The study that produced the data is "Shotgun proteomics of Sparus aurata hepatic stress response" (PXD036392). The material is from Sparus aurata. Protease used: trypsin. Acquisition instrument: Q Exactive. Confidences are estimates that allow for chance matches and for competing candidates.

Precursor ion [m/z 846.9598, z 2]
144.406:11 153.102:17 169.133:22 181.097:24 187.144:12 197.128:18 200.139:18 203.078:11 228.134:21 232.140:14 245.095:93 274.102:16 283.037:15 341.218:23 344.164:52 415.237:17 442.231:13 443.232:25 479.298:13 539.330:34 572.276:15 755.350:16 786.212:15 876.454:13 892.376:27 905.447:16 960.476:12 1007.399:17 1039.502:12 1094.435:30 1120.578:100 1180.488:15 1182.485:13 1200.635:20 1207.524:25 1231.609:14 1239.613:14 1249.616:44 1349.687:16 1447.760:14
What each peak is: 755.350 y6 | 1039.502 y9 | 1239.613 y11 | 228.134 b2 | 341.218 b3 | 1447.760 y13-H2O | 200.139 a2
Peptide matches:
1. NLLLSIGNLPHEMNK, probability 0.90
Modified residues: none | Molecular formula: C74H125N21O22S | Calculated monoisotopic mass: 1691.9029 Da | Matched intensity: 13% | Taxon: Sparus aurata | Measured neutral mass: 1691.905 Da | Order not shown by the fragments: N1-L2, S5-I6, G7-L9, P10-K15